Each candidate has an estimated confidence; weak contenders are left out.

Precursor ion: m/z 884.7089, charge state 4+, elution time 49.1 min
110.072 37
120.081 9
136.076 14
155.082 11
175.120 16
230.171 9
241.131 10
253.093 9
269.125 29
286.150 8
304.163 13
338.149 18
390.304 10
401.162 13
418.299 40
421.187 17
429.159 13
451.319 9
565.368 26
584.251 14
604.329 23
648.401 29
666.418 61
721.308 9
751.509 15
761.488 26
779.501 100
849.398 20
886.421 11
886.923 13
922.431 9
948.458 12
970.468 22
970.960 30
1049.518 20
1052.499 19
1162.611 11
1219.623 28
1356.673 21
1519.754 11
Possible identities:
#1 (+304.21)-IFTLPGNC(+57.02)LIYPAHDYHGLTVSTVEEER: 99%
Modifications: a TMTpro tag on the N-terminus and carbamidomethylation on C8 | Calculated monoisotopic mass: 3534.7778 Da | Mass error: +8.1 ppm | Share of listed intensity explained: 83% | Bonds covered: 15 of 27 | Source protein: Persulfide dioxygenase ETHE1, mitochondrial (Ethe1, Q9DCM0) | Location: 182-209 | Measured neutral mass: 3534.806 Da
Matched peaks: 175.120 [y1], 304.163 [y2], 849.398 [y7], 948.458 [y8], 1049.518 [y9], 1162.611 [y10], 1219.623 [y11], 1356.673 [y12], 1519.754 [y13], 886.421 [y15^2], 970.468 [y17^2], 418.299 [b1], 565.368 [b2], 666.418 [b3], 779.501 [b4], 286.150 [y2-18], 648.401 [b3-18], 761.488 [b4-18], 390.304 [a1], 751.509 [a4], 155.082 [int PG], 253.093 [int HD], 269.125 [int PGN], 421.187 [int PAHD], 429.159 [int PGNC(+57.02)], 584.251 [int PAHDY], 721.308 [int PAHDYH], 110.072 [immonium H], 120.081 [immonium F], 136.076 [immonium Y], 886.923 [y15^2 isotope]

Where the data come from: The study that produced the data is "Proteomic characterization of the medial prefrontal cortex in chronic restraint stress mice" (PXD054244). Material from Mus musculus was analysed. Sample details: material: medial prefrontal cortex. Proteins were cut into peptides with trypsin. Spectra from Orbitrap Fusion Lumos.